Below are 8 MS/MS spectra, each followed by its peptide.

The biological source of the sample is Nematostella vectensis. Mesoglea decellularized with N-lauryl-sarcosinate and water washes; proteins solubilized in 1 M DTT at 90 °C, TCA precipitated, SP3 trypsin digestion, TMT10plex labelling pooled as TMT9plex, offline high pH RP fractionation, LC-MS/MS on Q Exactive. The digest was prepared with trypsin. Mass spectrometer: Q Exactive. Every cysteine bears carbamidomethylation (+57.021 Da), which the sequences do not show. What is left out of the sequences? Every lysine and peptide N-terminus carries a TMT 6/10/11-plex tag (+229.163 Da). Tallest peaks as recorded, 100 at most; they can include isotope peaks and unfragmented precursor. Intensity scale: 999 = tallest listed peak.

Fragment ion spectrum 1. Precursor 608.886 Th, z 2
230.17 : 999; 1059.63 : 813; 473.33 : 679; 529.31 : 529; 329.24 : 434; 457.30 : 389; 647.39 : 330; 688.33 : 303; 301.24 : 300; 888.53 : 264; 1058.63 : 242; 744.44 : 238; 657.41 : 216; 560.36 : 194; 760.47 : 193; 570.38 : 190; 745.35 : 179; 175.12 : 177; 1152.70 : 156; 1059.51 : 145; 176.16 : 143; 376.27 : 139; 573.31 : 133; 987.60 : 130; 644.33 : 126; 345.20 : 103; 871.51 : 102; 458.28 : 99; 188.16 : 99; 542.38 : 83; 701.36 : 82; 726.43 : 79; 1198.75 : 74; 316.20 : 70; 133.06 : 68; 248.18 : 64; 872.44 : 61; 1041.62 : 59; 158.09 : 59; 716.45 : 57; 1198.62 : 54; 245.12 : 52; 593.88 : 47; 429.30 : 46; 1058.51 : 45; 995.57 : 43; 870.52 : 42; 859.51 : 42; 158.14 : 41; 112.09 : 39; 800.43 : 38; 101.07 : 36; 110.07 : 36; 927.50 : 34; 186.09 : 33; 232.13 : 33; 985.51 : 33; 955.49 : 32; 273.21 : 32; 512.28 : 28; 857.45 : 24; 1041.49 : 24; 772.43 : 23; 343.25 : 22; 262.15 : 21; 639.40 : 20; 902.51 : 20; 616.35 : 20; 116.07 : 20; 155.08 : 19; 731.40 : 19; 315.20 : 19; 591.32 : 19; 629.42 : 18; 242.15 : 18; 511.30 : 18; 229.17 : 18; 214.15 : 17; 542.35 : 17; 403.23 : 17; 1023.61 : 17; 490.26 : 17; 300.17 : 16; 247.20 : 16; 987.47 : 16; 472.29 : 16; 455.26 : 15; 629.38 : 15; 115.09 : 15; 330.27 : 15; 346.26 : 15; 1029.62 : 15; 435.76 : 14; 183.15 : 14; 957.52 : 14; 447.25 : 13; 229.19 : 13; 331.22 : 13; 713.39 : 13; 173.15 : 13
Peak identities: 101.07: imm Q, 230.17: intact tag, 301.24: a1, 329.24: b1, 376.27: y1, 429.30: a2, 435.76: y6-H2O²⁺, 457.30: b2, 473.33: y2, 542.35: y3-H2O, 542.38: a3, 560.36: y3, 570.38: b3, 629.38: y4-H2O, 639.40: b4-H2O, 647.39: y4, 657.41: b4, 716.45: a5, 726.43: b5-H2O, 744.44: b5, 760.47: y5, 870.52: y6-H2O, 871.51: y6-NH3, 888.53: y6
Peptide call: VQLSSPK (confidence 0.99)
Monoisotopic mass: 1215.7593 Da
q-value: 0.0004
Measured neutral mass: 1215.757 Da

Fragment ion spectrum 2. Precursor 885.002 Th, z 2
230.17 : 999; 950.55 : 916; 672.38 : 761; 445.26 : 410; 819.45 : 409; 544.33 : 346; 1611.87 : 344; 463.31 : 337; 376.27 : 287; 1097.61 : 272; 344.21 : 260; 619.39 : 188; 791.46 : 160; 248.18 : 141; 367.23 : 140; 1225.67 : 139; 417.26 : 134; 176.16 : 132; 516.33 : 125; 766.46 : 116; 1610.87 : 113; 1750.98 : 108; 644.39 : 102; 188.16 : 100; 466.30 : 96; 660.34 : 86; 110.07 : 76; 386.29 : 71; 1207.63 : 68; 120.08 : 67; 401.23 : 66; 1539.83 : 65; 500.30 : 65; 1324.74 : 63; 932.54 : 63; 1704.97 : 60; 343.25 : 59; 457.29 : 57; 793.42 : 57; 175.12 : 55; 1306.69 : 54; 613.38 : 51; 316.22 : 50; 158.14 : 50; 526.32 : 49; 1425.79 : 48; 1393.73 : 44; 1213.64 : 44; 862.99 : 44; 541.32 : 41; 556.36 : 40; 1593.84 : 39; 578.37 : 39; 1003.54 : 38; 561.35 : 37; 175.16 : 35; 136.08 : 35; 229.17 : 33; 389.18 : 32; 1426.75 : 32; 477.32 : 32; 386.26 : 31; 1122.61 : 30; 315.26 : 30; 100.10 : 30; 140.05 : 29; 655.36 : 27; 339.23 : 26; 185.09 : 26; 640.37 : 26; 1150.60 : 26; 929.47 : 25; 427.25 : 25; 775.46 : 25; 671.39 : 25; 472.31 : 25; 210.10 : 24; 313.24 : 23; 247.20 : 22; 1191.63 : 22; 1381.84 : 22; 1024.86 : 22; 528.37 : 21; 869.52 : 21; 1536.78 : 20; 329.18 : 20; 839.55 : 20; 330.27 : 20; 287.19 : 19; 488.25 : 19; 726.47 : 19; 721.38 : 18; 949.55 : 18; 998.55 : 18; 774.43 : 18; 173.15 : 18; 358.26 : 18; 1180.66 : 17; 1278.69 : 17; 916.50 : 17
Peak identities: 120.08: imm F, 185.09: internal PS, 230.17: intact tag, 316.22: a1, 329.18: internal TVQ, 344.21: b1, 358.26: y1-H2O, 376.27: y1, 389.18: internal PSFG, 417.26: a2, 427.25: y6²⁺, 445.26: b2, 463.31: y2, 488.25: internal PSFGV, 516.33: a3, 526.32: b3-H2O, 544.33: b3, 619.39: y4, 644.39: a4, 655.36: b4-NH3, 672.38: b4, 766.46: y5, 791.46: a5, 819.45: b5, 916.50: b6, 932.54: y7-H2O, 950.55: y7, 1003.54: b7, 1097.61: y8, 1122.61: a8, 1150.60: b8, 1207.63: b9, 1225.67: y9, 1306.69: b10, 1324.74: y10, 1393.73: b11, 1425.79: y11
Peptide call: NTVQFPSFGVSK (confidence 0.99)
Monoisotopic mass: 1767.9925 Da
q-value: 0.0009
Measured neutral mass: 1767.989 Da

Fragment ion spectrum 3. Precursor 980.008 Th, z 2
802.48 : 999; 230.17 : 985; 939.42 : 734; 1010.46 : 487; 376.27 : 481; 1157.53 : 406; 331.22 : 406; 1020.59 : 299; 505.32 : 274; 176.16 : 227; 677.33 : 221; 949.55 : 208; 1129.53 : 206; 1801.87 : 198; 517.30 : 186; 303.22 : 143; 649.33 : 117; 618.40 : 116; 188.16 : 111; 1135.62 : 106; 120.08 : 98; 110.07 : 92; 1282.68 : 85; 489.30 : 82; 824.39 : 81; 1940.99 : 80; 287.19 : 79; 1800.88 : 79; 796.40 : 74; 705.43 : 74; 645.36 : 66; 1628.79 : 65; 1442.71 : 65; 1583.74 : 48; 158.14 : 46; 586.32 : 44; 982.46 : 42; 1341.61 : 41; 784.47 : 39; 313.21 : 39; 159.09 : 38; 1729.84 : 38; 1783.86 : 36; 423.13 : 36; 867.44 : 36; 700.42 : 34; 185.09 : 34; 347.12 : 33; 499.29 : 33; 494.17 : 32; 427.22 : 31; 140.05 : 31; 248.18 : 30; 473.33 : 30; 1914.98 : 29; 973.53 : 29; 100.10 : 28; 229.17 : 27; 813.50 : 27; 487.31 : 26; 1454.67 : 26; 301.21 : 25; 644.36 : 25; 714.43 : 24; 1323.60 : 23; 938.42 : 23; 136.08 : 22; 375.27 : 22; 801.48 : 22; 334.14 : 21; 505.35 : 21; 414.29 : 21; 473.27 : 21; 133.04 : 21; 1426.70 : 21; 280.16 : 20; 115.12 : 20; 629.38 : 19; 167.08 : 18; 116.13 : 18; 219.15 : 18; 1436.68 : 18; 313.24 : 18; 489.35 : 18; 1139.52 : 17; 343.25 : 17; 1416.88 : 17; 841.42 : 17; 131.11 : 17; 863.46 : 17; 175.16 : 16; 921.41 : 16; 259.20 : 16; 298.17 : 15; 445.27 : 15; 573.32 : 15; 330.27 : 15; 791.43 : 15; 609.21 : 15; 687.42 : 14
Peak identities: 120.08: imm F, 133.04: imm C(cam), 159.09: imm W, 167.08: internal PS-H2O, 185.09: internal PS, 230.17: intact tag, 280.16: internal PSI-H2O, 298.17: internal PSI, 303.22: a1, 331.22: b1, 334.14: internal FDA, 347.12: internal WC, 376.27: y1, 423.13: internal CFD, 427.22: internal PSIE, 487.31: y2-H2O, 489.30: a2, 494.17: internal CFDA, 499.29: b2-H2O, 505.32: y2, 517.30: b2, 609.21: internal WCFD, 618.40: y3, 649.33: a3, 677.33: b3, 687.42: y4-H2O, 705.43: y4, 784.47: y5-H2O, 796.40: a4, 802.48: y5, 824.39: b4, 921.41: b5-H2O, 939.42: b5, 949.55: y6, 982.46: a6, 1010.46: b6, 1020.59: y7, 1129.53: a7, 1135.62: y8, 1139.52: b7-H2O, 1157.53: b7, 1282.68: y9, 1323.60: b9-H2O, 1341.61: b9, 1436.68: b10-H2O, 1442.71: y10, 1583.74: b11, 1628.79: y11
Peptide call: TWCFDAFPSIEK (confidence 0.99)
Monoisotopic mass: 1958.0014 Da
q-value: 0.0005
Measured neutral mass: 1958.001 Da

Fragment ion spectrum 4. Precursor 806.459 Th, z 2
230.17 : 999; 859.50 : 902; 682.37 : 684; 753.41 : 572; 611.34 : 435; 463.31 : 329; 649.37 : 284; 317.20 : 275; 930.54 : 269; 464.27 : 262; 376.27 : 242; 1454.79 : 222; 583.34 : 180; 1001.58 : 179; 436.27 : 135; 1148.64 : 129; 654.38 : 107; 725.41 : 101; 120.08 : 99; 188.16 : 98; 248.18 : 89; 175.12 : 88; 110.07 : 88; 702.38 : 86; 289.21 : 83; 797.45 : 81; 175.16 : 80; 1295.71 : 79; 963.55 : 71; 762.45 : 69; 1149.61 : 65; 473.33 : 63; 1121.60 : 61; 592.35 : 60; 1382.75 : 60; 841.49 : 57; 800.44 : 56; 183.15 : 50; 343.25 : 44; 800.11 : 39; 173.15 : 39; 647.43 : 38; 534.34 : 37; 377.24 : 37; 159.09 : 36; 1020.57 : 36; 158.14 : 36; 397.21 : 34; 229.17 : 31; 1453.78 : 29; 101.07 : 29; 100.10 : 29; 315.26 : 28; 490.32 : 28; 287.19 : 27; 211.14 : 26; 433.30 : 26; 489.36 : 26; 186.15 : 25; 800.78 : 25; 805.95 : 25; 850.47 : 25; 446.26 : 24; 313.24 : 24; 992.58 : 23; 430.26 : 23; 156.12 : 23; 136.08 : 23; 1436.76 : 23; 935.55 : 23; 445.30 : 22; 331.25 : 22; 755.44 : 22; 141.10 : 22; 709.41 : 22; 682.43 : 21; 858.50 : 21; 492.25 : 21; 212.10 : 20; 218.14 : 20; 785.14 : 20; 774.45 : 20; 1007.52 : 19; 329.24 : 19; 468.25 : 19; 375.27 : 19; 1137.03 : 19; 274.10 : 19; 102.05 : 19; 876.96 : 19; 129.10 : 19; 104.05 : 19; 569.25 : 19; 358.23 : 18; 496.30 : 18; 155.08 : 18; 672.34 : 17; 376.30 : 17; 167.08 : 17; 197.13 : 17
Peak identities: 102.05: imm E, 120.08: imm F, 183.15: internal PI-CO, 211.14: internal PI, 230.17: intact tag, 274.10: internal GES, 289.21: a1, 317.20: b1, 376.27: y1, 397.21: internal PIGE, 430.26: y6²⁺, 436.27: a2, 445.30: y2-H2O, 446.26: b2-H2O, 463.31: y2, 464.27: b2, 583.34: a3, 592.35: y3, 611.34: b3, 649.37: y4, 654.38: a4, 682.37: b4, 725.41: a5, 753.41: b5, 762.45: y5, 797.45: precursor-H2O²⁺, 841.49: y6-H2O, 850.47: b6, 859.50: y6, 930.54: y7, 935.55: a7, 963.55: b7, 1001.58: y8, 1020.57: b8, 1148.64: y9, 1149.61: b9, 1295.71: y10
Peptide call: SFFAAPIGESK (confidence 0.99)
Monoisotopic mass: 1610.9074 Da
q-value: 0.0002
Measured neutral mass: 1610.903 Da

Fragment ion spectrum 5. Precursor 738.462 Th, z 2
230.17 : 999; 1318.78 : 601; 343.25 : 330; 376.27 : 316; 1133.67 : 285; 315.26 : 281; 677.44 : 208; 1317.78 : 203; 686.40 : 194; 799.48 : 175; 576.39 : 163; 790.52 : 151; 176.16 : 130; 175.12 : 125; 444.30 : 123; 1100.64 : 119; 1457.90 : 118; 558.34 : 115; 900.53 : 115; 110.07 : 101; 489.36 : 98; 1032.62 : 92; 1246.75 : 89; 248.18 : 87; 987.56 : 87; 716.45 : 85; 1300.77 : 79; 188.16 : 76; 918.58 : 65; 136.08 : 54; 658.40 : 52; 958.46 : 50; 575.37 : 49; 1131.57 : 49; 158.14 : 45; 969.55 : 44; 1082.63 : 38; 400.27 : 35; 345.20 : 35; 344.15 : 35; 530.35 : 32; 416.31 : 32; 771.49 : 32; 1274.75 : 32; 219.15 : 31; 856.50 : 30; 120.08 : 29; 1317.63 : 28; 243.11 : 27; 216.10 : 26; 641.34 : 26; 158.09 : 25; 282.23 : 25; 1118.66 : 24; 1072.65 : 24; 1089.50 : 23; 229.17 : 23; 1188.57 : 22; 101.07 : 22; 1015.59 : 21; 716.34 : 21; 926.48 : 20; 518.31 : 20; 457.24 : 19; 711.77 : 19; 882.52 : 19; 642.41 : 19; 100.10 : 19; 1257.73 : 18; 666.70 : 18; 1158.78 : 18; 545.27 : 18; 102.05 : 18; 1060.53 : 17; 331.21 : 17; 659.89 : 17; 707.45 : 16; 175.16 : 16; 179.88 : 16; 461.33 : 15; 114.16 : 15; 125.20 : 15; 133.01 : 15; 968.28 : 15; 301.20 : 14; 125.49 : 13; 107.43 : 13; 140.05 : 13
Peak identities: 101.07: imm Q, 216.10: internal TN, 230.17: intact tag, 243.11: internal NQ, 315.26: a1, 343.25: b1, 344.15: internal TNQ, 376.27: y1, 416.31: a2, 444.30: b2, 457.24: internal TNQL, 489.36: y2, 530.35: a3, 558.34: b3, 576.39: y3, 658.40: a4, 677.44: y4, 686.40: b4, 771.49: a5, 790.52: y5, 799.48: b5, 882.52: b6-H2O, 900.53: b6, 918.58: y6, 969.55: b7-H2O, 987.56: b7, 1015.59: y7-NH3, 1032.62: y7, 1072.65: a8, 1082.63: b8-H2O, 1100.64: b8, 1133.67: y8
Peptide call: ITNQLTSLK (confidence 0.99)
Monoisotopic mass: 1474.9125 Da
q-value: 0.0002
Measured neutral mass: 1474.909 Da

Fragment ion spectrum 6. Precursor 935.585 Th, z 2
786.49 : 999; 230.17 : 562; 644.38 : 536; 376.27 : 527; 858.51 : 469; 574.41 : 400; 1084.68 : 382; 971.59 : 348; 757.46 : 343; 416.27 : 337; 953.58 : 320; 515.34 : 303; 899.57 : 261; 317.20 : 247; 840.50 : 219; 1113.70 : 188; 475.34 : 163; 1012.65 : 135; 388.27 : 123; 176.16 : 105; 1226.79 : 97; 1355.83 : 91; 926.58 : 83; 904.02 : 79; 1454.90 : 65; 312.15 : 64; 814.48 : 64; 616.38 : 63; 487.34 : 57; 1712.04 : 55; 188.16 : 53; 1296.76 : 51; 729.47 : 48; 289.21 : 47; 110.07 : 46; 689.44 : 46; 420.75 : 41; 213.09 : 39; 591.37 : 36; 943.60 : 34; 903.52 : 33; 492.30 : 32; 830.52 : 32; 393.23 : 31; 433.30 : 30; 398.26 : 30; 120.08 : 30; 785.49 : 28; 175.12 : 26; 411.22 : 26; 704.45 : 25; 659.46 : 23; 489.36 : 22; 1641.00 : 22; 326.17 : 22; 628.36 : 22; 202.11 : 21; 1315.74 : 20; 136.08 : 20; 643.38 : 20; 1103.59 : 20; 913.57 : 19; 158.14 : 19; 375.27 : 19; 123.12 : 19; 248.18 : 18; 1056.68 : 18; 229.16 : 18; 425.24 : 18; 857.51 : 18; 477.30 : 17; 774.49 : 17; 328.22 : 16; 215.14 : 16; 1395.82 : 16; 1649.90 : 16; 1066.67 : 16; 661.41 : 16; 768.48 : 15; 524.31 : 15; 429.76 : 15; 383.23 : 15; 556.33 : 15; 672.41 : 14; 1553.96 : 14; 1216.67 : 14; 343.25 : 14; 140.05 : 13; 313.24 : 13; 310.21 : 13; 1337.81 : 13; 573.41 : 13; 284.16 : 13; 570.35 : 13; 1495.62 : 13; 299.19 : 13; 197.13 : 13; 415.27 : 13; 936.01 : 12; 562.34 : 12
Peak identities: 197.13: internal LT-H2O, 213.09: internal PD, 215.14: internal LT, 230.17: intact tag, 289.21: a1, 310.21: internal LTL-H2O, 312.15: internal PDV, 317.20: b1, 326.17: internal LPD, 328.22: internal LTL, 376.27: y1, 388.27: a2, 398.26: b2-H2O, 411.22: internal PDVV, 416.27: b2, 425.24: internal LPDV, 475.34: y2, 487.34: a3, 515.34: b3, 574.41: y3, 616.38: a4, 644.38: b4, 672.41: y4-NH3, 689.44: y4, 729.47: a5, 757.46: b5, 768.48: y5-H2O, 786.49: y5, 830.52: a6, 840.50: b6-H2O, 858.51: b6, 899.57: y6, 926.58: precursor-H2O²⁺, 943.60: a7, 953.58: b7-H2O, 971.59: b7, 1012.65: y7, 1056.68: a8, 1066.67: b8-H2O, 1084.68: b8, 1113.70: y8, 1226.79: y9, 1296.76: b10, 1337.81: y10-H2O, 1355.83: y10, 1395.82: b11, 1454.90: y11, 1553.96: y12
Peptide call: SVVELTLLPDVVK (confidence 0.99)
Monoisotopic mass: 1869.1592 Da
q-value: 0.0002
Measured neutral mass: 1869.155 Da

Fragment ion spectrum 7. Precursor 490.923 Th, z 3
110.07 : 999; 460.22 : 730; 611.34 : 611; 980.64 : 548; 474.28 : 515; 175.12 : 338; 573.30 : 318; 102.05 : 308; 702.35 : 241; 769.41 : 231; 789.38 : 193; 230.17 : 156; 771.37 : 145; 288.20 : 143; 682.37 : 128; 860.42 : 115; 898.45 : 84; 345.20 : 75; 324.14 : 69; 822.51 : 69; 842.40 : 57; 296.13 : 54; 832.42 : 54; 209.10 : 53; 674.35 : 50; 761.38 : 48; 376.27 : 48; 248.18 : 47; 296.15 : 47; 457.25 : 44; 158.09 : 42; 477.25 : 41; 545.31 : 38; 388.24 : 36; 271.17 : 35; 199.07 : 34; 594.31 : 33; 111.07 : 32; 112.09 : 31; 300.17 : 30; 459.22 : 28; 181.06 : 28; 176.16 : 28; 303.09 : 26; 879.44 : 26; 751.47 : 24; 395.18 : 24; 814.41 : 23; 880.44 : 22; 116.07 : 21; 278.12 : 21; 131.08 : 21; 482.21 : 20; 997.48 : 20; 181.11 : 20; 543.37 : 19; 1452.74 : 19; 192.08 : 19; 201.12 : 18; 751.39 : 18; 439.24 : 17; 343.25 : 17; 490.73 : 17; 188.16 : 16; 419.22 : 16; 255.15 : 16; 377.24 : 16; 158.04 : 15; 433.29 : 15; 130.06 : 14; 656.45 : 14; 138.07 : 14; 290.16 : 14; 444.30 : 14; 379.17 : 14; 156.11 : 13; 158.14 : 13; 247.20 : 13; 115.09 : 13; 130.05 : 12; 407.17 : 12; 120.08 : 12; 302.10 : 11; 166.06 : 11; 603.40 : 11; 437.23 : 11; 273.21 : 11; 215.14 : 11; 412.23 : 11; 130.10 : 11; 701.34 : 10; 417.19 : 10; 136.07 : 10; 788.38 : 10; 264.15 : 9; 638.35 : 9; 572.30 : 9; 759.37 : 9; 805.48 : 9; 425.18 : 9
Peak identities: 102.05: imm E, 110.07: imm H, 111.07: imm H M+1, 112.09: imm R-NH3, 158.09: y1-NH3, 175.12: y1, 181.11: internal AH-CO, 209.10: internal AH, 230.17: intact tag, 271.17: y2-NH3, 278.12: internal SAH-H2O, 288.20: y2, 296.13: internal SAH, 296.15: internal HW-CO, 300.17: internal WL, 324.14: internal HW, 345.20: b1, 395.18: internal AHW, 425.18: internal ESAH, 437.23: internal HWL, 457.25: y3-NH3, 460.22: b2, 474.28: y3, 482.21: internal SAHW, 545.31: a3, 573.30: b3, 594.31: y4-NH3, 611.34: y4, 674.35: a4, 682.37: y5, 702.35: b4, 751.39: y6-H2O, 761.38: a5, 769.41: y6, 771.37: b5-H2O, 789.38: b5, 832.42: a6, 842.40: b6-H2O, 860.42: b6, 898.45: y7, 997.48: b7
Peptide call: DDIESAHWLR (confidence 0.99)
Monoisotopic mass: 1469.7466 Da
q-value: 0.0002
Measured neutral mass: 1469.747 Da

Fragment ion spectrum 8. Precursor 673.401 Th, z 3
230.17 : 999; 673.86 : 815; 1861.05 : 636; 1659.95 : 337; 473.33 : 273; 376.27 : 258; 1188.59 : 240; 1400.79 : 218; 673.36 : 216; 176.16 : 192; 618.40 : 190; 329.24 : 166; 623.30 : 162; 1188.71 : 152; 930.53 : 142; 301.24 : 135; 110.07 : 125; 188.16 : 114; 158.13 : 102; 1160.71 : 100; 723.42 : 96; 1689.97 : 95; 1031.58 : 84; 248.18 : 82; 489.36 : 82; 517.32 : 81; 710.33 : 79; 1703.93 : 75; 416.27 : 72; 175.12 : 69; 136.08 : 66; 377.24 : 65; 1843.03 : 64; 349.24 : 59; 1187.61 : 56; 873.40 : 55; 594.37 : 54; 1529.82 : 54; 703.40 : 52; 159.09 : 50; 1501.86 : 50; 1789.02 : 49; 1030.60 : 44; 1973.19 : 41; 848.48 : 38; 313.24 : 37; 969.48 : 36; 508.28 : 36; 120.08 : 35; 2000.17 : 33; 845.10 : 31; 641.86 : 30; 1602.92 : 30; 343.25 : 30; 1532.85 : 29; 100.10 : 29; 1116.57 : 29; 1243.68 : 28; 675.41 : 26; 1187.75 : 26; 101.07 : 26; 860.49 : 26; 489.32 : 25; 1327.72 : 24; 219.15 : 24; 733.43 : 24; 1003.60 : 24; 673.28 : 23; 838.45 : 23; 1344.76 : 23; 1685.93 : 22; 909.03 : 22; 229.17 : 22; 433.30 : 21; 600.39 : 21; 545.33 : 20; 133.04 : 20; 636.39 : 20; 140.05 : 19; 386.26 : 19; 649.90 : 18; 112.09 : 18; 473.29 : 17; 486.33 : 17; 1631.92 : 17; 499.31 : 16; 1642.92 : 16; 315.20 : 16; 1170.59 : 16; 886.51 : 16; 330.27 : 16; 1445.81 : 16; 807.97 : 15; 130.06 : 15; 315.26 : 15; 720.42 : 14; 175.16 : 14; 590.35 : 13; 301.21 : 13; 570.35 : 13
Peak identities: 101.07: imm Q, 159.09: imm W, 230.17: intact tag, 301.24: a1, 329.24: b1, 376.27: y1, 416.27: b2, 489.32: a3, 489.36: y2, 499.31: b3-H2O, 517.32: b3, 570.35: internal KPD, 594.37: y6²⁺, 600.39: y3-H2O, 618.40: y3, 703.40: b4, 733.43: y4, 1160.71: a6, 1188.71: b6, 1400.79: b8, 1501.86: y8, 1529.82: b9, 1602.92: y9, 1642.92: b10
Peptide call: VSTWQKPDELK (confidence 0.99)
Monoisotopic mass: 2017.1817 Da
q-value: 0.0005
Measured neutral mass: 2017.181 Da